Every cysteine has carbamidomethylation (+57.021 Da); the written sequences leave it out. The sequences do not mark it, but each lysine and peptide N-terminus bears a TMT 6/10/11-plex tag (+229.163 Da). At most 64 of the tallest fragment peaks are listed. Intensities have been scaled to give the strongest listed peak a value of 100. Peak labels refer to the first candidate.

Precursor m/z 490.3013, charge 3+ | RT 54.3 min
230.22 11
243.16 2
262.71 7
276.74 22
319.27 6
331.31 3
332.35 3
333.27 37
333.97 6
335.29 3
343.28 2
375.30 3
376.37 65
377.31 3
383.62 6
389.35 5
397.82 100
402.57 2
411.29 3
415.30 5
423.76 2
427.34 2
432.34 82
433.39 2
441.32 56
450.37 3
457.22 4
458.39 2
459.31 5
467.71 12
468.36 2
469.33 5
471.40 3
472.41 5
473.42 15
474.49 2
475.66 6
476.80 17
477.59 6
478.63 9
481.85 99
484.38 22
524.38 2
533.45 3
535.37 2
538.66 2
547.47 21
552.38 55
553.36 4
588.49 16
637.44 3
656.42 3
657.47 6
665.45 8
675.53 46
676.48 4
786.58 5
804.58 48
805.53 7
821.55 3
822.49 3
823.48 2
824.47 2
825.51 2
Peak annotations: 376.37 (y1 +K); 588.49 (y3 +VI); 675.53 (y4 +S); 804.58 (y5 +E); 459.31 (y6++ +I); 415.30 (b2 +AN); 552.38 (b3 +H); 276.74 (b3++); 665.45 (b4 +I); 333.27 (b4++); 397.82 (b5++ +E); 441.32 (b6++ +S); 547.47 (b8++ +VI); 471.40 (y2-H2O); 472.41 (y2-NH3); 535.37 (b3-NH3); 432.34 (b6-H2O++); 481.85 (b7-H2O++); 524.38 (a3); 484.38 (p-H2O+++); 377.31 (y1 M+1); 553.36 (b3 M+1); 676.48 (y4 M+1); 805.53 (y5 M+1)
Proposed sequence: ANHIESVIK
Assignment confidence: confident
Runners-up: none close
PTMs: only the fixed ones; Monoisotopic mass: 1467.8815 Da; Explained intensity: 80%; Bond coverage: 6 of 8; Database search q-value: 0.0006; From protein: Beta/gamma crystallin domain-containing protein 1 (CRYBG1, Q9Y4K1); Species: Homo sapiens; Order not fixed by the main ion series: A1-N2, V7-I8

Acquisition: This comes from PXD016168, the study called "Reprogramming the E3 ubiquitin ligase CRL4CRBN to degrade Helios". Sample source (organism): Homo sapiens. Conditions of this sample: run type: fraction series; strain: Jurkat; material: cells; health: T-cell acute lymphoblastic leukemia cell line; time: 4 hours; tmt channels: vehicle (DMSO) x3, ALV1 1 µM, ALV2 1 µM; fraction: 13. For digestion, trypsin was used. Fragment spectra were generated by CID and measured on Orbitrap Fusion Lumos. Fragments were measured at unit resolution, so match them within 0.5 m/z.